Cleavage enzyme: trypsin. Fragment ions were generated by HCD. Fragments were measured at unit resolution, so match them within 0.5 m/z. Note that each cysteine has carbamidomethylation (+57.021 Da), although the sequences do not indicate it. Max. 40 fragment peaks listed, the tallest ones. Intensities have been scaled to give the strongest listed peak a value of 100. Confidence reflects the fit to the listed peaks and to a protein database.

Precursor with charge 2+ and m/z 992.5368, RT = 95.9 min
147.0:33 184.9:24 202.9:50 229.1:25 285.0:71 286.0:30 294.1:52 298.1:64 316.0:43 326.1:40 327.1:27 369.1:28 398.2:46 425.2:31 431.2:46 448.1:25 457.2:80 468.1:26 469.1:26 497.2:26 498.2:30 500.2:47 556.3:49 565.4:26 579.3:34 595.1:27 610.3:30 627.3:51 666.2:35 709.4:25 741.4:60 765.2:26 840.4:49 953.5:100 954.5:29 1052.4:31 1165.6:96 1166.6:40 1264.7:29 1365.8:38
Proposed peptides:
1. DSLDSTTVLVLVNAVYFK | 0.99
Modifications: none; Chemical formula: C91H146N20O29; Monoisotopic mass: 1983.0565 Da; Mass error: +1.3 ppm; Explained intensity: 63%; Bonds covered: 15 of 17; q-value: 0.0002; Precursor neutral mass: 1983.059 Da; Stretches of unproven order: D1-S2, S5-T6
Assignments: y1 = 147.0; b2-H2O = 184.9; b2 = 202.9; y2 = 294.1; b3-H2O = 298.1; b3 = 316.0; b4 = 431.2; y3 = 457.2; b5-H2O = 500.2; y4 = 556.3; y5-NH3 = 610.3; y5 = 627.3; y6 = 741.4; y7 = 840.4; y8 = 953.5; y8+i = 954.5; y9 = 1052.4; y10 = 1165.6; y10+i = 1166.6; y11 = 1264.7; y12 = 1365.8